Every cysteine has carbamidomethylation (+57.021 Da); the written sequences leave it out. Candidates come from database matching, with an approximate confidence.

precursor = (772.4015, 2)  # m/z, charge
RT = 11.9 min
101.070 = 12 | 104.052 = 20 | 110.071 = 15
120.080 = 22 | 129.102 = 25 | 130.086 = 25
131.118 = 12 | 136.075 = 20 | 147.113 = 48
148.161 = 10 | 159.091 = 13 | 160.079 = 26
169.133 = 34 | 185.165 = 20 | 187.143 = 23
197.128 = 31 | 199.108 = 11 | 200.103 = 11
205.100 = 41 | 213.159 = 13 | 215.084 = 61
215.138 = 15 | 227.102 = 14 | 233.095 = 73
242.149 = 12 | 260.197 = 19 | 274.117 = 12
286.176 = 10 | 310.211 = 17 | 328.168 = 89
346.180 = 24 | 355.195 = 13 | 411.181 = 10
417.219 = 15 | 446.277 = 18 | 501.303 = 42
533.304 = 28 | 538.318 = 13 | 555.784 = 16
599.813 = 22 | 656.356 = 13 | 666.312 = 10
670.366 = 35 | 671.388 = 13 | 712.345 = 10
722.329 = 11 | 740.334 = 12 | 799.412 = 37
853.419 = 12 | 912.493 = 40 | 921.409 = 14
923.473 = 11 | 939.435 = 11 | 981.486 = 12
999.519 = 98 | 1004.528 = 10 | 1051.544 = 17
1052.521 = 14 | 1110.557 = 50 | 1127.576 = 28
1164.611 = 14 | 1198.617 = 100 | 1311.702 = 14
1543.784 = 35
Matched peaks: {"147.113": "y(1)", "260.197": "y(2)", "446.277": "y(3)", "533.304": "y(4)", "670.366": "y(5)", "799.412": "y(6)", "912.493": "y(7)", "999.519": "y(8)", "1127.576": "y(9)", "1198.617": "y(10)", "599.813": "y(10)++", "1311.702": "y(11)", "656.356": "y(11)++", "233.095": "b(2)", "346.180": "b(3)", "417.219": "b(4)", "129.102": "y(1)-H2O", "130.086": "y(1)-NH3", "1110.557": "y(9)-NH3", "555.784": "y(9)-NH3++", "215.084": "b(2)-H2O", "328.168": "b(3)-H2O", "205.100": "a(2)", "1543.784": "precursor", "187.143": "int(TI-CO)", "197.128": "int(TI-H2O)", "200.103": "int(AQ)", "215.138": "int(TI)", "274.117": "int(SW)", "286.176": "int(TIA)", "101.070": "imm Q", "104.052": "imm M", "110.071": "imm H", "159.091": "imm W"}
Candidates, best first:
- MTIAQSLEHSWIK, near certain, 99%
Mods: none
Elemental formula: C69H110N18O20S
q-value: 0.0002
Precursor neutral mass: 1542.788 Da
Residues whose order the peaks leave open: M1-T2

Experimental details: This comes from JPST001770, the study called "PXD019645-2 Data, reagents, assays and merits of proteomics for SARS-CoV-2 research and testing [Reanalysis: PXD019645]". Protease: trypsin. Note that the instrument was Orbitrap Fusion Lumos.